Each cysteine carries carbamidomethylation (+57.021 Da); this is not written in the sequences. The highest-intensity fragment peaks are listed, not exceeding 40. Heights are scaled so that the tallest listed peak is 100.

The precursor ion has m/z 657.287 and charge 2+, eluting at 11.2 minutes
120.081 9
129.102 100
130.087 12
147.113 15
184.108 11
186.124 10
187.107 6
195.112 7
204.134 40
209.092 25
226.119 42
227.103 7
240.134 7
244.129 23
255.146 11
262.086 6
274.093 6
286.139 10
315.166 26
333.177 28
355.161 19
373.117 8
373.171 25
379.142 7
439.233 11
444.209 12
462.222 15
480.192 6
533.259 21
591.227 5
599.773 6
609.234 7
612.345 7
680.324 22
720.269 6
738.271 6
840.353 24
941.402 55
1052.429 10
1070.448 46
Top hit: DKETCFAEEGK, near certain, 99%
Mods: only the fixed ones; Formula: C54H84N14O22S; Bond coverage: 10 of 10; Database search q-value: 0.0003; Taxon: Homo sapiens
Peaks accounted for:
147.11	y(1)
204.13	y(2)
333.18	y(3)
462.22	y(4)
533.26	y(5)
680.32	y(6)
840.35	y(7)
941.40	y(8)
1070.45	y(9)
599.77	y(10)++
244.13	b(2)
373.17	b(3)
129.10	y(1)-H2O
130.09	y(1)-NH3
186.12	y(2)-H2O
187.11	y(2)-NH3
315.17	y(3)-H2O
444.21	y(4)-H2O
1052.43	y(9)-H2O
226.12	b(2)-H2O
227.10	b(2)-NH3
355.16	b(3)-H2O
262.09	internal-TC
379.14	internal-CFA
480.19	internal-TCFA
120.08	F immonium

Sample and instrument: Material from Homo sapiens was analysed. Conditions of this sample: material: serum; clinical group: HLA-conferred type 1 diabetes risk. Digestion protease: trypsin. For these measurements the instrument was Q Exactive HF and fragmentation was done by HCD.